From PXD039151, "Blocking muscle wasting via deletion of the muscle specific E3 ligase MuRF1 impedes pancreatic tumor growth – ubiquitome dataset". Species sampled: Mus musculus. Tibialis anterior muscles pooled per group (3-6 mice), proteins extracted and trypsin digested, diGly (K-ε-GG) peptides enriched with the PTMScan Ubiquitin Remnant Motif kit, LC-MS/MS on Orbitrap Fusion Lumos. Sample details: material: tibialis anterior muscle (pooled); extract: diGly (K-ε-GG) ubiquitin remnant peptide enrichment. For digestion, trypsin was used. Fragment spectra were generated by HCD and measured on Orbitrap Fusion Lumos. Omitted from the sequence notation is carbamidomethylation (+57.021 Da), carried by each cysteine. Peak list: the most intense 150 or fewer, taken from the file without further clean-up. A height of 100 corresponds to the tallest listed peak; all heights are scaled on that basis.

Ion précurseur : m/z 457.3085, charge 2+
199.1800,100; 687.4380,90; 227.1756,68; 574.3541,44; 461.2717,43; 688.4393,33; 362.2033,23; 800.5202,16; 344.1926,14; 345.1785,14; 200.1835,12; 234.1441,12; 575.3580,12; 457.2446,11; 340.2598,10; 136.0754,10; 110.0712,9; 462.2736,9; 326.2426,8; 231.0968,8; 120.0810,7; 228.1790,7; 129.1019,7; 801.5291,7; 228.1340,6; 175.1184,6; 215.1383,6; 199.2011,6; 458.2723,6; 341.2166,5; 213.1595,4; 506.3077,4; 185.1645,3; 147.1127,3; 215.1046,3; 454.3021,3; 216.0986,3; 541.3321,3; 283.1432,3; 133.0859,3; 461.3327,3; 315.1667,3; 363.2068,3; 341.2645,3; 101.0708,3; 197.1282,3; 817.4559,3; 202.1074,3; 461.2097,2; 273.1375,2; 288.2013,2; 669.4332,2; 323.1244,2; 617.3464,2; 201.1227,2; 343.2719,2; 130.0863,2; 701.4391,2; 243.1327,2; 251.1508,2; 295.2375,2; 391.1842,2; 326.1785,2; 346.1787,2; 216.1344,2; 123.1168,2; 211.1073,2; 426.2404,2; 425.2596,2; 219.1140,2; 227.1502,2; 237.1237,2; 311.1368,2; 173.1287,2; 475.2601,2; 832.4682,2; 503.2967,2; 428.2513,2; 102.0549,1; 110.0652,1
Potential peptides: {"LLLLVQSK": "99%"}
PTMs: none | Formula: C43H80N10O11 | Calculated monoisotopic mass: 912.6008 Da | Precursor mass error: +1.8 ppm | Bond coverage: 7 of 7 | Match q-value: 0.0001
Explained peaks: imm Q 101.0708, y1-H2O 129.1019, y1-NH3 130.0863, y1 147.1127, internal LV-CO 185.1645, a2 199.1800, a2 isotope 200.1835, internal LV 213.1595, internal QS 216.0986, y2-H2O 216.1344, b2 227.1756, internal VQ 228.1340, b2 isotope 228.1790, y2 234.1441, internal VQS 315.1667, internal LLV 326.2426, b3 340.2598, internal LVQ 341.2166, b3 isotope 341.2645, y3-H2O 344.1926, y3-NH3 345.1785, y3-NH3 isotope 346.1787, y3 362.2033, y3 isotope 363.2068, internal LVQS 428.2513, internal LLVQ 454.3021, y4 461.2717, y4 isotope 462.2736, y5 574.3541, y5 isotope 575.3580, y6-H2O 669.4332, y6 687.4380, y6 isotope 688.4393, y7 800.5202, y7 isotope 801.5291